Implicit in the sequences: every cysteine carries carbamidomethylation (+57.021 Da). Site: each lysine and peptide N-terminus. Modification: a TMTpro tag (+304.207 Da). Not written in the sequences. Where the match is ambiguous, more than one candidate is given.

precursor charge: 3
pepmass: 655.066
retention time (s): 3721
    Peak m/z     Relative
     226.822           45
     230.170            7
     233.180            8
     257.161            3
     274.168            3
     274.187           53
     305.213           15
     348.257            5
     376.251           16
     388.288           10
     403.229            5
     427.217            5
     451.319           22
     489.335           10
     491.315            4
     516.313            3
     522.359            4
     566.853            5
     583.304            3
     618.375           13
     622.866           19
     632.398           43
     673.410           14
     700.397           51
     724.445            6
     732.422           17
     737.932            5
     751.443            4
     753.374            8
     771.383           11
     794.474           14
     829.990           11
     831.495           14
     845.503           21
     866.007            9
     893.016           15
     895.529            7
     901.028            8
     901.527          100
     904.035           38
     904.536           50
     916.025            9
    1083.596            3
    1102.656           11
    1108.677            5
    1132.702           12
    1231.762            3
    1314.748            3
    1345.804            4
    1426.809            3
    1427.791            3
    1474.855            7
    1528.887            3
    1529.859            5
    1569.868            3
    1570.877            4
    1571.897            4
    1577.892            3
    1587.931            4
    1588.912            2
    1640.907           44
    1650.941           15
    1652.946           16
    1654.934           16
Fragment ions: 257.16 = y2-NH3+, 274.19 = y2+, 305.21 = cleaved tag, 348.26 = a1+, 376.25 = b1+, 403.23 = y3+, 427.22 = int. PSIE, 489.34 = b2+, 516.31 = y4+, 566.85 = y7++, 618.38 = b3+, 632.40 = b6++, 673.41 = y9++, 700.40 = y6+, 724.45 = b8++, 732.42 = b4+, 737.93 = y10++, 794.47 = y11++, 831.50 = b5+, 845.50 = b10++, 1132.70 = y7+, 1231.76 = y8+, 1345.80 = y9+, 1474.86 = y10+, 1587.93 = y11+
Proposed sequence: ALENVKPSIEVR
Certainty: very strong
Elemental formula: C75[13C]14H153N19[15N]4O25; Share of listed intensity explained: 39%; Bond coverage: 9 of 11; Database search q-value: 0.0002; Protein: Small ribosomal subunit protein uS7 (rpsG, Q6MJ12); Residues: 66-77; Organism: Bdellovibrio bacteriovorus

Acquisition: Derived from Bdellovibrio bacteriovorus HD100. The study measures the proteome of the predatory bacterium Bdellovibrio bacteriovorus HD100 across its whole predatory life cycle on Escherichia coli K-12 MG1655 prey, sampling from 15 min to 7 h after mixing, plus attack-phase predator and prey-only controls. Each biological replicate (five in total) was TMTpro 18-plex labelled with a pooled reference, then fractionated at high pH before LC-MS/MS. Sample conditions: strain: HD100 and K-12 MG1655; material: cell pellet; genotype: wild type; medium: Ca/HEPES buffer. Digestion protease: trypsin. What were the spectra measured on? Orbitrap Fusion Lumos.